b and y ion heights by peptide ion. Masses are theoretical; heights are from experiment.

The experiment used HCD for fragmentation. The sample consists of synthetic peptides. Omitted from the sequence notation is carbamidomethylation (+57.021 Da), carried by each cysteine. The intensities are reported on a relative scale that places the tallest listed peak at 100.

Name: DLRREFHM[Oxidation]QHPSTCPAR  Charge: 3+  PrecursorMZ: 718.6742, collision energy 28
175.119   72% = y1
229.118   10% = b2
335.685   13% = b5++
343.209   7% = y3
385.219   7% = b3
394.690   6% = y7++
409.219   6% = b6++
463.219   8% = y8++
477.749   9% = b7++
615.296   17% = b9++
683.825   58% = b10++
788.372   100% = y7
885.402   7% = y14++
925.431   16% = y8
990.452   22% = b16++

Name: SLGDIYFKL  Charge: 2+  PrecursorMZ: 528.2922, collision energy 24
132.102   3% = y1
201.123   35% = b2
258.145   4% = b3
260.197   9% = y2
373.172   6% = b4
407.265   6% = y3
428.234   1% = y7++
462.745   2% = b8++
484.776   5% = y8++
486.256   3% = b5
570.329   12% = y4
649.319   2% = b6
683.413   7% = y5
796.388   4% = b7
798.440   5% = y6
855.461   100% = y7
924.483   3% = b8
968.545   1% = y8

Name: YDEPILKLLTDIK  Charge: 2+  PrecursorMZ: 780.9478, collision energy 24
147.113   16% = y1
260.197   70% = y2
279.098   13% = b2
408.140   13% = b3
476.271   7% = y4
577.381   64% = y10++
589.356   6% = y5
641.903   100% = y11++
699.416   6% = y12++
702.440   11% = y6
707.895   6% = b12++
731.361   7% = b6
830.535   10% = y7
943.619   12% = y8
1085.624   8% = b9
1153.755   33% = y10
1301.699   44% = b11
1414.783   7% = b12

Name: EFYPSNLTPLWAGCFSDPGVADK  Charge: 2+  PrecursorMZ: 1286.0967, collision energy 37
147.113   3% = y1
262.140   8% = y2
277.118   12% = b2
333.177   15% = y3
432.245   4% = y4
489.267   5% = y5
586.320   100% = y6
701.346   3% = y7
788.378   4% = y8
851.393   2% = b7
935.447   4% = y9
1095.478   2% = y10
1152.499   7% = y11
1223.536   4% = y12
1409.615   4% = y13
1619.752   4% = y15

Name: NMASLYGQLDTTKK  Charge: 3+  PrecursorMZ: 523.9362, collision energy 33
147.113   47% = y1
246.091   39% = b2
275.208   14% = y2
317.128   17% = b3
353.211   4% = y6++
376.255   3% = y3
417.240   4% = y7++
445.751   20% = y8++
477.303   25% = y4
527.282   76% = y9++
583.824   33% = y10++
592.330   46% = y5
627.340   56% = y11++
662.859   57% = y12++
705.414   44% = y6
728.379   7% = y13++
833.473   14% = y7
890.494   100% = y8
1053.557   62% = y9
1166.642   6% = y10

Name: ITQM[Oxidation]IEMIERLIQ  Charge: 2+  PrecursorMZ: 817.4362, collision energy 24
147.076   58% = y1
260.160   29% = y2
490.233   16% = b4
529.346   11% = y4
603.317   13% = b5
631.318   50% = b10++
658.388   25% = y5
687.860   100% = b11++
710.370   29% = y11++
732.360   10% = b6
744.402   49% = b12++
760.894   9% = y12++
771.472   14% = y6
863.400   6% = b7
902.513   21% = y7
976.484   7% = b8
1031.555   39% = y8
1144.639   13% = y9
1261.628   8% = b10
1291.675   14% = y10
1374.712   31% = b11
1487.796   38% = b12